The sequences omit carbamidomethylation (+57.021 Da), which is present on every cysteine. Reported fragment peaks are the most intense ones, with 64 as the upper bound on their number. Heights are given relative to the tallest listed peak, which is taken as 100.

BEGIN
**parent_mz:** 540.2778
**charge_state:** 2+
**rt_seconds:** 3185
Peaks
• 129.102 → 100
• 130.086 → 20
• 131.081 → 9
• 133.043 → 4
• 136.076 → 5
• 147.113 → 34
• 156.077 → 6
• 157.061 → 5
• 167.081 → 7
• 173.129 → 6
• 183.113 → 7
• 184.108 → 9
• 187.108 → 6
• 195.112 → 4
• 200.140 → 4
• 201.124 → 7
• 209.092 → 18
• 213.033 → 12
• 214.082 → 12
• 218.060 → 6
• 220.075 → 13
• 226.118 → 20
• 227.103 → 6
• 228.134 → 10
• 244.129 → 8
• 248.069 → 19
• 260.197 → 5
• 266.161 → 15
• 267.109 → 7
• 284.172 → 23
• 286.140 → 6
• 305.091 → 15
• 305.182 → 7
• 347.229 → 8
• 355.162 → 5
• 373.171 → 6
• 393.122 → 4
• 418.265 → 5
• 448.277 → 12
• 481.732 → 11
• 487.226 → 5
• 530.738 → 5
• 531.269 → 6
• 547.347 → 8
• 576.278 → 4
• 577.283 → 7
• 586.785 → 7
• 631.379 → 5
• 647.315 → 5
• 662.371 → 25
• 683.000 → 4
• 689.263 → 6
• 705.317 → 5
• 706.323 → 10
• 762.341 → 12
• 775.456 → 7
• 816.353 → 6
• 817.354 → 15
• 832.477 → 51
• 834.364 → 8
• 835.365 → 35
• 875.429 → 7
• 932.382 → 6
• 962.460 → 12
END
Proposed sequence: SCGIDVTSIK - 90%
PTMs: only the fixed ones; Explained intensity: 45%; Protein match: CTP synthase (LOC113507725, A0A7E5X1B5); Residues: 32-41; Organism: Trichoplusia ni
Fragment ions: 129.102 y1-H2O | 130.086 y1-NH3 | 133.043 Imm-C(cam) | 147.113 y1 | 220.075 a2 | 248.069 b2 | 260.197 y2 | 286.140 internal GID | 305.091 b3 | 347.229 y3 | 448.277 y4 | 531.269 prec-H2O^2 | 547.347 y5 | 662.371 y6 | 775.456 y7 | 832.477 y8

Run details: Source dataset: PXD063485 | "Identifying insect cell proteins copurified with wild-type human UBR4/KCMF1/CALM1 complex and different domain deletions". Taxonomy: Trichoplusia ni. Conditions of this sample: strain: High Five cells; material: purified recombinant human UBR4/KCMF1/CALM1 complex with copurified insect proteins; extract: HisTrap affinity and size-exclusion purification. Protease for the digest: trypsin. Spectra were recorded on Orbitrap Exploris 480 using HCD fragmentation.